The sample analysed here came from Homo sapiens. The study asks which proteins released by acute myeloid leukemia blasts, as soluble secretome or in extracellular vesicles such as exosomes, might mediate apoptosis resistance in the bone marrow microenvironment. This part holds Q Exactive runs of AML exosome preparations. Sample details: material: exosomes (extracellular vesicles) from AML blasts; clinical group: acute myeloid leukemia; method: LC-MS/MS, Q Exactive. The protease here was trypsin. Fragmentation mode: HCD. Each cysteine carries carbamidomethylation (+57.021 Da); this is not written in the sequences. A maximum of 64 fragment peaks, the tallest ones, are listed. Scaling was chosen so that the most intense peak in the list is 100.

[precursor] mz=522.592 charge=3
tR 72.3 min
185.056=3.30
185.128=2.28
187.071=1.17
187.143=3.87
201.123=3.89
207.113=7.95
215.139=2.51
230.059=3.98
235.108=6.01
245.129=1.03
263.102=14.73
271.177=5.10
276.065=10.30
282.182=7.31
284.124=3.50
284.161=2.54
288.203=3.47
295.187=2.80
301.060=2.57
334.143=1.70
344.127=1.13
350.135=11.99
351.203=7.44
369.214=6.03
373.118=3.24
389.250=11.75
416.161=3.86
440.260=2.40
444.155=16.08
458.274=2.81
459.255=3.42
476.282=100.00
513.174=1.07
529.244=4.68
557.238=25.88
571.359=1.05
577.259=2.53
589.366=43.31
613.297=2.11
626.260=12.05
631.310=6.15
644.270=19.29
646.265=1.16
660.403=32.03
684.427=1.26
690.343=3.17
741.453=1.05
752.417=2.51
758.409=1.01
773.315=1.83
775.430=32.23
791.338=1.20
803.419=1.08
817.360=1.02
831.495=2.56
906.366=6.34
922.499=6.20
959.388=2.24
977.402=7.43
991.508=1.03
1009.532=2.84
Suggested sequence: CDPALSFDAISTLR (99%)
Chemical formula: C67H108N18O23S
Theoretical neutral mass: 1564.7555 Da
Explained intensity: 90%
Bond coverage: 11 of 13
From protein: Stromelysin-2 (MMP10, P09238)
Location: 289-302
Measured neutral mass: 1564.754 Da
Assigned peaks: y2 (288.20), y3 (389.25), y4 (476.28), y5 (589.37), y5++ (295.19), y6 (660.40), y7 (775.43), y8 (922.50), y9 (1009.53), b2 (276.07), b3 (373.12), b4 (444.16), b5 (557.24), b6 (644.27), b7 (791.34), b8 (906.37), b9 (977.40), y2-NH3 (271.18), y4-H2O (458.27), y4-NH3 (459.26), y5-H2O (571.36), y7-NH3 (758.41), b6-H2O (626.26), b9-H2O (959.39), a4 (416.16), a5 (529.24), AL internal (185.13), DA internal (187.07), TL-CO internal (187.14), LS internal (201.12), SF-CO internal (207.11), TL internal (215.14), SF internal (235.11), FD internal (263.10), PAL internal (282.18), DPA internal (284.12), SFD internal (350.14), PALS internal (369.21), PALSFD internal (631.31)